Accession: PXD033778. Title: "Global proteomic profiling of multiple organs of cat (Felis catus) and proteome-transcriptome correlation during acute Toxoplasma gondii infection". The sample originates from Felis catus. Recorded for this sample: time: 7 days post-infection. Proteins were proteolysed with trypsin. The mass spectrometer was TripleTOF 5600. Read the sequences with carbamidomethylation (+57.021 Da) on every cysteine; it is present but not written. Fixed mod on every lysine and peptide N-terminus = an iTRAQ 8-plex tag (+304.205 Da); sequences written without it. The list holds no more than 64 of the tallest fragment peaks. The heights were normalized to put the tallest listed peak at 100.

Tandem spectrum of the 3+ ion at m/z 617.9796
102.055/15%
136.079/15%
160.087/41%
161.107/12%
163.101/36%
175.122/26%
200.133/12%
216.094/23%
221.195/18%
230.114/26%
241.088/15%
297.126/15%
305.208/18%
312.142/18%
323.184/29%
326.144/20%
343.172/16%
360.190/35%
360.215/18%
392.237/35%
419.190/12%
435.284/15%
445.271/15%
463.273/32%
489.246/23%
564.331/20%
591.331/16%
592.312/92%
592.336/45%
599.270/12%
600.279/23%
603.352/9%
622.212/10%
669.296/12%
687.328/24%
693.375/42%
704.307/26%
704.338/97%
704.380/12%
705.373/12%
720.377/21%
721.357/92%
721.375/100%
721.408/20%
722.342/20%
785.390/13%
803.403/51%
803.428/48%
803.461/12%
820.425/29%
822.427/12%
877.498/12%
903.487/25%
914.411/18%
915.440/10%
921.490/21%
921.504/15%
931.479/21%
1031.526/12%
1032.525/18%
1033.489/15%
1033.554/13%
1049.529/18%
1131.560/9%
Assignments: 175.122 y1 +R; 489.246 y4 +EGQ; 704.338 y6 +SQ; 803.403 y7 +V; 931.479 y8 +Q; 1032.525 y9 +T; 1131.560 y10 +V; 463.273 b2 +SA; 592.336 b3 +E; 721.375 b4 +E; 820.425 b5 +V; 921.490 b6 +T; 1049.529 b7 +Q; 343.172 y3-NH3; 600.279 y5-NH3; 785.390 y7-H2O; 722.342 y13-NH3^2; 445.271 b2-H2O; 903.487 b6-H2O; 1031.526 b7-H2O; 435.284 a2; 564.331 a3; 693.375 a4; 102.055 immonium E
Putative peptide: SAEEVTQVSQEGQR
Estimated confidence: 99%
Modifications: only the fixed ones
Elemental formula: C68[13C]7H126N23[15N]O30
Error: -5.8 ppm
Intensity explained: 44%
Backbone bonds with an ion: 9 of 13
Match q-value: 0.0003
Species: Felis catus
Precursor neutral mass: 1850.917 Da